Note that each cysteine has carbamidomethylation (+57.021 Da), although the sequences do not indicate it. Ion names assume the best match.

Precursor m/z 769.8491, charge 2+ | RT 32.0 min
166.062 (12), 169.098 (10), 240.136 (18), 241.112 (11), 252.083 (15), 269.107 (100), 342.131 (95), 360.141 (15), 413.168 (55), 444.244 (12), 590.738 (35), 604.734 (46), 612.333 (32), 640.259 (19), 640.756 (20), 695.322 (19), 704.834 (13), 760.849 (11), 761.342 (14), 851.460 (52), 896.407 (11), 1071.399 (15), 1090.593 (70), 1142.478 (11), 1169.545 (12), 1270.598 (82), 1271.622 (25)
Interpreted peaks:
ion	m/z
y7	896.407
y9	1169.545
y10	1270.598
b2	269.107
b8	1071.399
b9++	604.734
b10++	640.259
y11-H2O++	695.322
a2	241.112
parent-H2O++	760.849
parent-NH3++	761.342
b10++ iso1	640.756
Putative IDs:
- MHTCLDQYHALK, carrying a sodium ion in place of a proton (+21.982 Da) at an undetermined site (90%)
Protein match: Antifreeze protein (BruAb1_0651, Q57EA8) | Protein's organism: Brucella abortus

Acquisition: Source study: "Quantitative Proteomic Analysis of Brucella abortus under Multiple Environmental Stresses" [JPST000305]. The sample originates from Brucella abortus. Sample details: strain: 104-M; material: cells. Cleaved with trypsin. MS instrument: Q Exactive.